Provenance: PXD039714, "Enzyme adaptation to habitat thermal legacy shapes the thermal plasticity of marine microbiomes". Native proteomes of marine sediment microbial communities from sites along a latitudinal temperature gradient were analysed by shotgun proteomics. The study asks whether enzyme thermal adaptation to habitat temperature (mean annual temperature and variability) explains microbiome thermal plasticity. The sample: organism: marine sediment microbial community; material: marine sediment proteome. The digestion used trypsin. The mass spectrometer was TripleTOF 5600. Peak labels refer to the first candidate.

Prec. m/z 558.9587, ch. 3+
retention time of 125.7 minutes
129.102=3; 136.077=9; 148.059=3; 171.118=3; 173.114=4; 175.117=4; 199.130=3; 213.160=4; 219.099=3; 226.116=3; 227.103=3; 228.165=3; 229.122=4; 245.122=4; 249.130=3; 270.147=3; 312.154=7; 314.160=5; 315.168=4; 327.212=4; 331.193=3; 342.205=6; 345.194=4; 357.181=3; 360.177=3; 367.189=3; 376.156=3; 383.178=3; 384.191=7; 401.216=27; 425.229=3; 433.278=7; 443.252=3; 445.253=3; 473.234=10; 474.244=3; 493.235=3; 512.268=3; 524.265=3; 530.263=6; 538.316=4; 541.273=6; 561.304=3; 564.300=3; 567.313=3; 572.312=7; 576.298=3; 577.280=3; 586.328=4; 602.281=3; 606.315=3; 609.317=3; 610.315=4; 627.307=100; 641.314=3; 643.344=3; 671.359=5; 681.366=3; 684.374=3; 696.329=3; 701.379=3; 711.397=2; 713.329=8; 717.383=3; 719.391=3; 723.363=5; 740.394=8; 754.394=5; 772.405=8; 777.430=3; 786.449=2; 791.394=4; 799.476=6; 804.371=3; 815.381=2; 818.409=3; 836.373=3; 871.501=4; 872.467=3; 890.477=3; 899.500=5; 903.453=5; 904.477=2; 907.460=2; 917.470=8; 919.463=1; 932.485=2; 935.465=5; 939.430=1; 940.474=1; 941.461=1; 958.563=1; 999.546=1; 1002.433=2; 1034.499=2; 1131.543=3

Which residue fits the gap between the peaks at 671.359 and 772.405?
Between the peaks lies a gap of 101.046, matching threonine (T), for which the residue mass is 101.048.

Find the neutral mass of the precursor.
With 1.00728 as the proton mass, (m/z − 1.00728) × 3 = 1673.854 Da.

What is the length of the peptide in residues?
Number of residues: 14.

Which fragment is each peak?
y1 175.117; y3 401.216; y4 530.263; y5 627.307; y5++ 314.160; y6 740.394; y7 903.453; b2 213.160; b3 342.205; b4 443.252; b6 671.359; b7 772.405; b8 935.465; y3-NH3 384.191; y6-NH3 723.363; b5-H2O 538.316; b7-H2O 754.394; b8-H2O 917.470; internal PE 227.103; imm(Y) 136.077

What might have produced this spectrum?
LVETLDTYIPEPER
P(correct): 0.99
Other possibilities: none found

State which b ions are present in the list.
b2, b3, b4, b6, b7 and b8.

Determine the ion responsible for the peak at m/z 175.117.
m/z 175.117 represents y1, namely the last residue (R), charge 1+.

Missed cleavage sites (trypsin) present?
None present.

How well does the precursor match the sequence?
Calculated m/z: 558.9577; error: +1.8 ppm.